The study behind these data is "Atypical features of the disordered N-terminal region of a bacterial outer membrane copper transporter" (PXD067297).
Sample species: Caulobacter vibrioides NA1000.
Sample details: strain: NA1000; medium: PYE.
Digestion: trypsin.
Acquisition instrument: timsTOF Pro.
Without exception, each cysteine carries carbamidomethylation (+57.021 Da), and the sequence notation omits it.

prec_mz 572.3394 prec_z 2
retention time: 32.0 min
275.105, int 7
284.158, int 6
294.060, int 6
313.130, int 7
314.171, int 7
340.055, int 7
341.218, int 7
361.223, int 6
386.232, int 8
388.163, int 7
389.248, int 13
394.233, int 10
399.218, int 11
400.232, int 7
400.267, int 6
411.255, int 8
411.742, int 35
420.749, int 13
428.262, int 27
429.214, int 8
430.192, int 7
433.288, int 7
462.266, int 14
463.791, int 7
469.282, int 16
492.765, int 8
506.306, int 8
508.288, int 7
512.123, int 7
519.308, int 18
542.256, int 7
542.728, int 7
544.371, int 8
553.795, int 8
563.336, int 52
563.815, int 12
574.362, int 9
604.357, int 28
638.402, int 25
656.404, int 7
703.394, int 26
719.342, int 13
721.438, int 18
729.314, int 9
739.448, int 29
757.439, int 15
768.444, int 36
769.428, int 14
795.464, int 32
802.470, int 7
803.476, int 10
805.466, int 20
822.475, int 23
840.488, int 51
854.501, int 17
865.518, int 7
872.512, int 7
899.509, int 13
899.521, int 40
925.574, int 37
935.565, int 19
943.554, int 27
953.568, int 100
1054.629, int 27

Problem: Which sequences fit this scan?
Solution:
1. SIARPITTLTA, probability 99%

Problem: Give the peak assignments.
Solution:
953.568	b9
563.336	parent-H2O 2+
840.488	b8
925.574	a9
411.742	b8-H2O 2+
739.448	b7
1054.629	b10
943.554	y9
428.262	b4
638.402	b6
822.475	b8-H2O
935.565	b9-H2O
519.308	b10-NH3 2+
721.438	b7-H2O
854.501	y8-H2O
420.749	b8 2+
872.512	y8
508.288	b5-NH3
361.223	b7-H2O 2+
400.267	a4

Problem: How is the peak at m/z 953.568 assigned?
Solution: For m/z 953.568, the assignment is b9: the first 9 residues (SIARPITTL), charge 1+.

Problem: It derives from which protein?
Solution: Methyl-accepting chemotaxis protein (CCNA_03247, A0A0H3CEE6), residues 214 to 224.

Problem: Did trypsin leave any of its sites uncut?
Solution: No site was missed.

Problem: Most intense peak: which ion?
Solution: The peak at m/z 953.568 is b9: the first 9 residues (SIARPITTL), charge 1+.